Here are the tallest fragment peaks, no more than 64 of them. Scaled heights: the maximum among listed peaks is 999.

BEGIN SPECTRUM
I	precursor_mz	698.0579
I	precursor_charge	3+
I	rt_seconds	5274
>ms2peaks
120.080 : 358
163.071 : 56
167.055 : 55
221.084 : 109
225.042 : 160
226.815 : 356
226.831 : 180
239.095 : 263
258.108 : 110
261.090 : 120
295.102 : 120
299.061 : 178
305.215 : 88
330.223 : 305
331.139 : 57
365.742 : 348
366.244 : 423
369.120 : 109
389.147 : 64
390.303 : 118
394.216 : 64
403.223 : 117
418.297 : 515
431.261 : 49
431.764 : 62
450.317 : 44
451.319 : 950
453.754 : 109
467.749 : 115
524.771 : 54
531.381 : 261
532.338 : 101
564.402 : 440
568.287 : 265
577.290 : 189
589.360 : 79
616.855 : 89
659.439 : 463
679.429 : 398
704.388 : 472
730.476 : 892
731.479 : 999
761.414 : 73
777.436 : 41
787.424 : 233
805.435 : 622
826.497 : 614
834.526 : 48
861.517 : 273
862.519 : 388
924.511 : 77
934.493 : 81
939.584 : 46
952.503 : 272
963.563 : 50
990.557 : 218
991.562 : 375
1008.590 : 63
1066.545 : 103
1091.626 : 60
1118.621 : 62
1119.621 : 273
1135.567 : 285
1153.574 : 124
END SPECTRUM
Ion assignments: 451.319 y1 +K(+304.21) | 564.402 y2 +I | 679.429 y3 +D | 826.497 y4 +F | 939.584 y5 +I | 418.297 b1 +(+304.21)-I | 532.338 b2 +N | 589.360 b3 +G | 704.388 b4 +D | 805.435 b5 +T | 952.503 b6 +F | 1066.545 b7 +N | 1153.574 b8 +S | 787.424 b5-H2O | 934.493 b6-H2O | 1135.567 b8-H2O | 390.303 a1 | 777.436 a5 | 924.511 a6 | 120.080 imm. F | 305.215 intact tag
First choice: (+304.21)-INGDTFNSIFDIK(+304.21)
Assignment confidence: almost certain, 99%
Competing matches: n/a
Mods: a TMTpro tag on the N-terminus and a TMTpro tag on K13
Calculated mass: 2091.1498 Da
Cleavages seen: 12 of 12
Observed mass: 2091.152 Da

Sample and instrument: Digested with trypsin. The mass spectrometer used for acquisition was Orbitrap Fusion Lumos.